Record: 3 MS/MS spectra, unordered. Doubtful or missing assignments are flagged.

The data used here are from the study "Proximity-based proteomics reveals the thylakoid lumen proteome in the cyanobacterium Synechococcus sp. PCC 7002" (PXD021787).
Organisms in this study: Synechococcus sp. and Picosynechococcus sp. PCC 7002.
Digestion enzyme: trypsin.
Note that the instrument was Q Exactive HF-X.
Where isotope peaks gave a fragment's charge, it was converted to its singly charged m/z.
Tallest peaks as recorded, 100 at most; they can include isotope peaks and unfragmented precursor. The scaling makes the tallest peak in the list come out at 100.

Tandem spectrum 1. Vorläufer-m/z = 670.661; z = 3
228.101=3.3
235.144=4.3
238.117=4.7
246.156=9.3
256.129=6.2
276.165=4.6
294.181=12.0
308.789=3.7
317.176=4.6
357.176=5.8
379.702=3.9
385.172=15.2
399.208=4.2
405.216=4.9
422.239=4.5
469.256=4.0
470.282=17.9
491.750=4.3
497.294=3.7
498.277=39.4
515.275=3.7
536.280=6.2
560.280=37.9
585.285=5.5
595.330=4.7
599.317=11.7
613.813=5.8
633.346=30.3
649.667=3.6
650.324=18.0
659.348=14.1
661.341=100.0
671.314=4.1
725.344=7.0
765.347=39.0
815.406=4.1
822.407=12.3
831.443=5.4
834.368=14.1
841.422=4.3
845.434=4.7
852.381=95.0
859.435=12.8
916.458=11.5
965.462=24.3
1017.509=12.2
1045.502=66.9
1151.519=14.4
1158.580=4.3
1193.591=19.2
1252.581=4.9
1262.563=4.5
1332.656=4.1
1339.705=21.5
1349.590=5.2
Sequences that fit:
  GRGQVYPTGELSN[Deamidated]NNQFK [95%]
Fragment annotation:
ion	m/z
int(PTG-H2O)	238.117
int(PTG)	256.129
y2	294.181
b7 2+	379.702
int(PTGE)	385.172
b4	399.208
y3-NH3	405.216
y3	422.239
a5	470.282
b5	498.277
y4	536.280
int(PTGELS)	585.285
a6	633.346
y5	650.324
b6	661.341
y6	765.347
a8	831.443
y7-H2O	834.368
b8-H2O	841.422
y7	852.381
b8	859.435
b9	916.458
y8	965.462
a10	1017.509
b10	1045.502
y10	1151.519
b11	1158.580
y11	1252.581

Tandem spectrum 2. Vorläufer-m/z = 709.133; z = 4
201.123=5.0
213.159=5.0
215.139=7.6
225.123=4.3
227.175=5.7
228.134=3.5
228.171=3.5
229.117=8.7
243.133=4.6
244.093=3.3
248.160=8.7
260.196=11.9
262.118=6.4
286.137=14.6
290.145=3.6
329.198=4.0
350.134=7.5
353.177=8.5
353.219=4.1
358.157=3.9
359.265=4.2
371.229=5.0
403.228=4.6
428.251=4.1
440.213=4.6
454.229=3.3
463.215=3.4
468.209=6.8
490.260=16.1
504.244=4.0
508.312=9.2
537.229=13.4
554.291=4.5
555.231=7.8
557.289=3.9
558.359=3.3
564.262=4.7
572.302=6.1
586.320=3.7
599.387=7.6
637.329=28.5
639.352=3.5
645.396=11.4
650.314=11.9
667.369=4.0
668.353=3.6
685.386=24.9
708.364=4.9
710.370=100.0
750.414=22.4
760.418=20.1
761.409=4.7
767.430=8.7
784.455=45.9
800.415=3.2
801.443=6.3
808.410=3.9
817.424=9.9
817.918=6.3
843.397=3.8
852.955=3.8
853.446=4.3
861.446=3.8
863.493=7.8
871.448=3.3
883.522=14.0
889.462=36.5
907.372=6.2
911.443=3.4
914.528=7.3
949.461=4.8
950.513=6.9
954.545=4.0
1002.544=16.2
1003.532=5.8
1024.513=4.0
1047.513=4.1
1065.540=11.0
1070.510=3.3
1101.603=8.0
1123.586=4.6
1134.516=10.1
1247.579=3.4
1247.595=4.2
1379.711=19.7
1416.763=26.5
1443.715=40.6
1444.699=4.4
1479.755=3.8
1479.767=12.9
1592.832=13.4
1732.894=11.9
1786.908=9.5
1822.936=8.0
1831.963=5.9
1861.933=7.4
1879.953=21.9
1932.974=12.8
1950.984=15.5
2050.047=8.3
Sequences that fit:
  VKENTLVVAGTEIAEGVVIEDSAQVLK with a sodium ion in place of a proton (+21.982 Da); the site is not settled [90%]
Fragment annotation:
ion	m/z
int(LV)	213.159
int(TL)	215.139
int(EI-H2O)	225.123
int(QV)	228.134
b2	228.171
int(EI)	243.133
int(EN)	244.093
y2	260.196
int(IED)	358.157
y3	359.265
int(NTLV)	428.251
b4-NH3	454.229
b5-H2O	554.291
y5	558.359
b5	572.302
y6	645.396
b6-H2O	667.369
b6-NH3	668.353
b6	685.386
y7	760.418
b7-NH3	767.430
b7	784.455
b16-H2O 2+	808.410
b16 2+	817.424
b16 2+ isotope	817.918
y16 2+	861.446
y8-H2O	871.448
b8	883.522
y8	889.462
b9	954.545
y9	1002.544
y10	1101.603
y14	1479.767
y15	1592.832
b17	1732.894
y17	1822.936
b18	1831.963
y18-H2O	1861.933
y18	1879.953
y19-H2O	1932.974
y19	1950.984
y20	2050.047

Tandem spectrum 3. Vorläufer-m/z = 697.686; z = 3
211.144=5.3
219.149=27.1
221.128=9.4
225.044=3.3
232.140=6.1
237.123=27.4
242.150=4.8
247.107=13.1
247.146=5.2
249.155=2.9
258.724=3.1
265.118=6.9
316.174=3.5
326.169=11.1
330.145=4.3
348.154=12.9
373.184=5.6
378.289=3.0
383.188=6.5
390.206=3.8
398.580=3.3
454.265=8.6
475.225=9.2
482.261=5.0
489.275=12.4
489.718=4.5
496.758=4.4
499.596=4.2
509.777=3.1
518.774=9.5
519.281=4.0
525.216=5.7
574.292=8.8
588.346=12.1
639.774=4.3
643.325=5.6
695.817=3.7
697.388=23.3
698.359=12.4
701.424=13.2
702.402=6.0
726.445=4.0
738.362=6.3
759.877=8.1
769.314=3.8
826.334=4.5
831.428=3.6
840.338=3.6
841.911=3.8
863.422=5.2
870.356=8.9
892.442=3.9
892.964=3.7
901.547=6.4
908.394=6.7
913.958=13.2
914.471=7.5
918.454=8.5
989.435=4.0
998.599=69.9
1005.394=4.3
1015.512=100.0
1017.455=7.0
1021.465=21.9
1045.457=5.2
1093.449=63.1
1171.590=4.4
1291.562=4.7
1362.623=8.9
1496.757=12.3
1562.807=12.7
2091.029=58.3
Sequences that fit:
  YTTYAIVAGDPSILVVNTR + a calcium ion in place of two protons (+37.947 Da) (site open) [40%]
Fragment annotation:
ion	m/z
a2	237.123
b2-H2O	247.107
b2	265.118
b3-H2O	348.154
y3-NH3	373.184
y3	390.206
y4	489.275
y5	588.346
y18 3+	643.325
y6	701.424
y8	901.547
y17 2+	913.958
y9	998.599
b10	1093.449
y15	1562.807
prec	2091.029